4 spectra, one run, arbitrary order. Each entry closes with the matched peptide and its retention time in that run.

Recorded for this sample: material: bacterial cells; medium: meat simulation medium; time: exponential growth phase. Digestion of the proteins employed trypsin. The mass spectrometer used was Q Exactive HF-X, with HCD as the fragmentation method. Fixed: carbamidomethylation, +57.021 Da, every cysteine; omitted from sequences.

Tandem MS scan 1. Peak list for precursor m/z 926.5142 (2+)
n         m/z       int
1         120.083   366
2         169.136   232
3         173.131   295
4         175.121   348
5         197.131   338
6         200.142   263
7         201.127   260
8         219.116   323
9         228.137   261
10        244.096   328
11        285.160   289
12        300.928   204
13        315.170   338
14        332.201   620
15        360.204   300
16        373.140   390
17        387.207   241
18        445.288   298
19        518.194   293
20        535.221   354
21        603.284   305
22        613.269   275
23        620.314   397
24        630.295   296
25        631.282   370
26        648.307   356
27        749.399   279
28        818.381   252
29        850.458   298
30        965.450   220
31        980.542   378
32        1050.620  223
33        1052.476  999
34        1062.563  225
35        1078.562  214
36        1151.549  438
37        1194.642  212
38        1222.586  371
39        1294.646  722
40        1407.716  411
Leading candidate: FALLLSEEVTGLQFER
Probability correct: 99%
Alternatives: none in contention
Peak assignments: 120.08: immonium F | 175.12: y1 | 219.12: b2 | 332.20: b3 | 445.29: b4 | 749.40: y6 | 850.46: y7 | 1078.56: y9 | 1294.65: y11 | 1407.72: y12
Probably mixed in: SLDEGQAVSFDVEDGQR [z=2] - 201.13: b2 | 360.20: y3 | 965.45: y8 | 1052.48: y9 | 1151.55: y10 | 1222.59: y11
RT (min): 63.4

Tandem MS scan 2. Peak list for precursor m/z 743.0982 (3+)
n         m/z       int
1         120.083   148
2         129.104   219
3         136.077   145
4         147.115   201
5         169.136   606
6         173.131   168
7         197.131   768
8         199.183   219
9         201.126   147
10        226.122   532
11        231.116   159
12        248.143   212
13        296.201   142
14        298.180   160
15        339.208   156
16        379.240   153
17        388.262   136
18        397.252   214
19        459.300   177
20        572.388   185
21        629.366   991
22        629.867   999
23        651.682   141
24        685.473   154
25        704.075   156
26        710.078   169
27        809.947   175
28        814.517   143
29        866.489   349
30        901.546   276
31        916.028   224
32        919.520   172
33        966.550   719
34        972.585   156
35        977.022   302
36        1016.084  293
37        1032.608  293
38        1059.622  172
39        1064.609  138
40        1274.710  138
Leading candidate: VPVTVLTDKGSASASEILAGALK
Probability correct: 99%
Alternatives: none in contention
Peak assignments: 129.10: y1-H2O | 147.12: y1 | 169.14: a2 | 173.13: internal VT-CO | 197.13: b2 | 201.13: internal VT | 296.20: b3 | 298.18: internal PVT | 379.24: b4-H2O | 388.26: y4 | 397.25: b4 | 459.30: y5 | 572.39: y6 | 685.47: y7 | 710.08: y22+++ | 809.95: y17++ | 814.52: y8 | 866.49: y18++ | 901.55: y9 | 916.03: y19++ | 966.55: y20++ | 972.59: y10 | 1016.08: y21++ | 1059.62: y11 | 1064.61: y22++ | 1274.71: y14
RT (min): 56.5

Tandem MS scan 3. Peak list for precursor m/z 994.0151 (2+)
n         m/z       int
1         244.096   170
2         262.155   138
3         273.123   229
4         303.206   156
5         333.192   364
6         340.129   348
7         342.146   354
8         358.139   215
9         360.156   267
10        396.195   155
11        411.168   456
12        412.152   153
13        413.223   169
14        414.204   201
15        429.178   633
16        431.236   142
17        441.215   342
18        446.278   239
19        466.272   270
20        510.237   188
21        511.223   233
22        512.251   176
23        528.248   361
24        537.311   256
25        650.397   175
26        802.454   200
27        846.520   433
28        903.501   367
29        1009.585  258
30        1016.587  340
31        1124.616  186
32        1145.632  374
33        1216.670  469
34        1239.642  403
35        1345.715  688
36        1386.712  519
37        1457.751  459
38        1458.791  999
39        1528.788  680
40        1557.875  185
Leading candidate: TGNSVAAFDDYPVLAYGVK
Probability correct: 90%
Alternatives: none in contention
Peak assignments: 273.12: b3 | 303.21: y3 | 342.15: b4-H2O | 360.16: b4 | 441.22: b5-H2O | 466.27: y4 | 512.25: b6-H2O | 537.31: y5 | 650.40: y6 | 846.52: y8 | 1009.59: y9 | 1124.62: y10 | 1239.64: y11 | 1386.71: y12 | 1457.75: y13 | 1528.79: y14
Probably mixed in: ENNAVIEAELTNEIIASR [z=2] - 244.10: b2 | 262.16: y2 | 333.19: y3 | 358.14: b3 | 429.18: b4 | 446.28: y4 | 528.25: b5 | 802.45: y7 | 903.50: y8 | 1016.59: y9 | 1145.63: y10 | 1216.67: y11 | 1345.72: y12 | 1458.79: y13 | 1557.88: y14
RT (min): 56.6

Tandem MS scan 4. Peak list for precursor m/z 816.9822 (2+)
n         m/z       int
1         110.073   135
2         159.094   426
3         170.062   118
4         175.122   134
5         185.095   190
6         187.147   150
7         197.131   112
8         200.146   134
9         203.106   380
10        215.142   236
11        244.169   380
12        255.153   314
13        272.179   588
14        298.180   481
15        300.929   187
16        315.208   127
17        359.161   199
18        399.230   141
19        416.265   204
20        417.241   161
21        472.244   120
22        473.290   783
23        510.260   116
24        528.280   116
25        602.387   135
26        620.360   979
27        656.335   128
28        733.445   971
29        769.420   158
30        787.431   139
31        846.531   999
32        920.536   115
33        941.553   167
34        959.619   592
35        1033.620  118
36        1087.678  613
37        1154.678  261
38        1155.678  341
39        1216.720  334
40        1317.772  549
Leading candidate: TTITEQLLLFGGAIR
Probability correct: 99%
Alternatives: none in contention
Peak assignments: 175.12: y1 | 185.10: b2-H2O | 187.15: internal TI-CO | 197.13: internal TI-H2O | 203.11: b2 | 215.14: internal TI | 298.18: b3-H2O | 359.16: internal TEQ | 399.23: b4-H2O | 416.27: y4 | 417.24: b4 | 472.24: internal ITEQ | 473.29: y5 | 528.28: b5-H2O | 620.36: y6 | 656.34: b6-H2O | 733.45: y7 | 769.42: b7-H2O | 787.43: b7 | 846.53: y8 | 959.62: y9 | 1087.68: y10 | 1216.72: y11 | 1317.77: y12
RT (min): 64.4